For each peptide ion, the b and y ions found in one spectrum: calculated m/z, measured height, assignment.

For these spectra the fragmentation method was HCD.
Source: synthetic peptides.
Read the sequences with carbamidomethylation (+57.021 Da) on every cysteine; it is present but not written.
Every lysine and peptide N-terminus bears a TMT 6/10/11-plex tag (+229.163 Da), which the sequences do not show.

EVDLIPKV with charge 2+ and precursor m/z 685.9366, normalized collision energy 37
productMz=572.397 i=999 label=y3
productMz=573.308 i=529 label=b3
productMz=799.476 i=440 label=b5
productMz=359.213 i=240 label=b1
productMz=627.397 i=100 label=b7++
productMz=798.565 i=100 label=y5
productMz=458.281 i=90 label=b2
productMz=913.592 i=60 label=y6
productMz=1012.660 i=50 label=y7
productMz=475.344 i=30 label=y2

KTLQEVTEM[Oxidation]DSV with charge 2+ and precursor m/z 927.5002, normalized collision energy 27
productMz=825.445 i=999 label=b10++
productMz=694.414 i=709 label=b8++
productMz=868.961 i=490 label=b11++
productMz=579.368 i=420 label=b6++
productMz=767.931 i=370 label=b9++
productMz=629.892 i=310 label=b7++
productMz=1157.729 i=200 label=b6
productMz=467.181 i=170 label=y4
productMz=587.428 i=130 label=b1
productMz=1058.661 i=110 label=b5
productMz=697.271 i=100 label=y6
productMz=1258.777 i=90 label=b7
productMz=929.618 i=80 label=b4
productMz=1387.820 i=80 label=b8
productMz=801.560 i=70 label=b3
productMz=596.223 i=50 label=y5
productMz=205.118 i=40 label=y2
productMz=688.476 i=30 label=b2
productMz=796.339 i=30 label=y7
productMz=320.145 i=20 label=y3
productMz=925.382 i=10 label=y8
productMz=1053.440 i=10 label=y9

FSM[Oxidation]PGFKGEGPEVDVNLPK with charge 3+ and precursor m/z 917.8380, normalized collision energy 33
productMz=473.328 i=999 label=y2
productMz=464.271 i=210 label=b2
productMz=376.276 i=170 label=y1
productMz=377.239 i=160 label=b1
productMz=799.524 i=130 label=y5
productMz=586.413 i=110 label=y3
productMz=700.456 i=110 label=y4
productMz=914.551 i=70 label=y6
productMz=1071.104 i=60 label=y16++
productMz=611.306 i=50 label=b3
productMz=1296.736 i=40 label=y10
productMz=976.995 i=30 label=b14++
productMz=1013.619 i=30 label=y7
productMz=1239.715 i=30 label=y9
productMz=728.389 i=20 label=b9++
productMz=920.533 i=20 label=y13++
productMz=994.067 i=20 label=y14++
productMz=1083.551 i=20 label=b16++
productMz=1188.619 i=20 label=b18++
productMz=1482.800 i=20 label=y12
productMz=635.357 i=10 label=b7++
productMz=869.947 i=10 label=b12++
productMz=1022.578 i=10 label=y15++
productMz=1425.779 i=10 label=y11
productMz=1512.792 i=10 label=b10

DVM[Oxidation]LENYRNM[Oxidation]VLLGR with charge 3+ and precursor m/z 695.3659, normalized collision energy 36
productMz=175.119 i=999 label=y1
productMz=345.197 i=733 label=b1
productMz=444.266 i=533 label=b2
productMz=458.309 i=400 label=y4
productMz=591.301 i=400 label=b3
productMz=232.140 i=333 label=y2
productMz=557.377 i=333 label=y5
productMz=626.335 i=200 label=y10++
productMz=704.385 i=200 label=b4
productMz=833.428 i=200 label=b5
productMz=690.856 i=133 label=y11++
productMz=747.398 i=133 label=y12++
productMz=813.895 i=133 label=b11++
productMz=818.455 i=133 label=y7
productMz=870.437 i=133 label=b12++
productMz=947.471 i=133 label=b6
productMz=633.821 i=67 label=b8++
productMz=764.360 i=67 label=b10++

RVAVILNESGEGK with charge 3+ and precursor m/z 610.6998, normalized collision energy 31
productMz=562.853 i=999 label=b8++
productMz=706.393 i=770 label=y5
productMz=619.361 i=708 label=y4
productMz=433.297 i=603 label=y2
productMz=606.369 i=583 label=b9++
productMz=498.332 i=520 label=b7++
productMz=441.310 i=416 label=b6++
productMz=699.401 i=375 label=b11++
productMz=562.340 i=270 label=y3
productMz=949.479 i=270 label=y7
productMz=384.768 i=250 label=b5++
productMz=835.436 i=229 label=y6
productMz=634.880 i=187 label=b10++
productMz=768.529 i=187 label=b5
productMz=881.613 i=187 label=b6
productMz=376.276 i=125 label=y1
productMz=995.656 i=104 label=b7
productMz=328.226 i=83 label=b4++
productMz=655.445 i=83 label=b4
productMz=1062.563 i=83 label=y8
productMz=1124.699 i=83 label=b8
productMz=353.700 i=42 label=y5++
productMz=727.912 i=42 label=b12++
productMz=475.243 i=21 label=y7++
productMz=588.327 i=21 label=y9++

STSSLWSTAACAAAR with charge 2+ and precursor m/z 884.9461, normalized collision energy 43
productMz=705.398 i=999 label=b5
productMz=175.119 i=889 label=y1
productMz=592.314 i=849 label=b4
productMz=317.202 i=579 label=b1
productMz=505.282 i=400 label=b3
productMz=418.250 i=240 label=b2
productMz=891.477 i=190 label=b6
productMz=388.230 i=180 label=y4
productMz=878.415 i=170 label=y9
productMz=690.335 i=150 label=y7
productMz=1064.494 i=150 label=y10
productMz=791.383 i=120 label=y8
productMz=548.261 i=110 label=y5
productMz=246.156 i=100 label=y2
productMz=619.298 i=90 label=y6
productMz=978.509 i=90 label=b7
productMz=1079.557 i=50 label=b8
productMz=1150.594 i=40 label=b9
productMz=1177.578 i=40 label=y11
productMz=1221.631 i=40 label=b10
productMz=1594.773 i=40 label=b14
productMz=1264.610 i=30 label=y12
productMz=1452.690 i=30 label=y14

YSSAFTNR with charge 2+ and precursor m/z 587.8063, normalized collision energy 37
productMz=638.335 i=999 label=b4
productMz=175.119 i=568 label=y1
productMz=785.403 i=545 label=b5
productMz=782.379 i=420 label=y7
productMz=567.298 i=352 label=b3
productMz=393.234 i=216 label=b1
productMz=886.451 i=182 label=b6
productMz=480.266 i=148 label=b2
productMz=695.347 i=136 label=y6
productMz=608.315 i=114 label=y5
productMz=289.162 i=68 label=y2
productMz=537.278 i=68 label=y4
productMz=390.210 i=57 label=y3

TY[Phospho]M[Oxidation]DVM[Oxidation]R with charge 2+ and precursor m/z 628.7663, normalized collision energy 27
productMz=421.223 i=999 label=y3
productMz=836.310 i=769 label=b4
productMz=175.119 i=290 label=y1
productMz=1082.414 i=200 label=b6
productMz=935.378 i=140 label=b5
productMz=574.248 i=100 label=b2
productMz=322.154 i=80 label=y2